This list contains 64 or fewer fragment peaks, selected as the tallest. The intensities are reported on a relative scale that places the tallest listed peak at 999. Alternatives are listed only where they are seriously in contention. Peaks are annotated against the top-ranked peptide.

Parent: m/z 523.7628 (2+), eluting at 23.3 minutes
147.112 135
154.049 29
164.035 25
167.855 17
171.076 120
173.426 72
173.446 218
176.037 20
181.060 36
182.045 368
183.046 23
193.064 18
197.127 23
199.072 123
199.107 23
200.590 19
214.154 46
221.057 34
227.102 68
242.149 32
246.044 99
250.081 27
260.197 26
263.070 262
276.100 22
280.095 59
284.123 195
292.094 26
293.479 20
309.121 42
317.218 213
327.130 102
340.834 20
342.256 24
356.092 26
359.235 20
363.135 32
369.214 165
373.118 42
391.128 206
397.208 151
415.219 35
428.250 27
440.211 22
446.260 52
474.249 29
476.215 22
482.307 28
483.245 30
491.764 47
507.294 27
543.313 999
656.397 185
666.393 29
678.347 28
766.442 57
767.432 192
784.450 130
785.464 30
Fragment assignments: 147.112 y1, 199.072 b2-CH4SO, 199.107 PE-CO internal, 214.154 QI-CO internal, 227.102 PE internal, 242.149 QI internal, 260.197 y2, 263.070 b2, 276.100 M[Oxidation]Q internal, 284.123 PEG internal, 317.218 y3, 327.130 b3-CH4SO, 363.135 a3, 373.118 b3-H2O, 391.128 b3, 397.208 IPEG internal, 428.250 y4-H2O, 440.211 b4-CH4SO, 446.260 y4, 491.764 p-CH4SO 2+, 543.313 y5, 656.397 y6, 766.442 y7-H2O, 767.432 y7-NH3, 784.450 y7
Best match: DM[Oxidation]QIPEGIK (prob. 0.99)
PTMs: oxidation on M2
Calculated monoisotopic mass: 1045.5114 Da
Precursor error: -0.3 ppm
Source protein: Nucleotide-binding protein CD630_34000 (CD630_34000, Q180P8)
Protein's organism: Clostridioides difficile
Observed mass: 1045.511 Da
Residues whose order the peaks leave open: D1-M2

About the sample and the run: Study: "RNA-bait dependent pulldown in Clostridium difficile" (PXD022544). Sampled organism(s): Clostridioides difficile 630. Enzyme: trypsin. The instrument was Orbitrap Fusion, and the fragmentation method was HCD.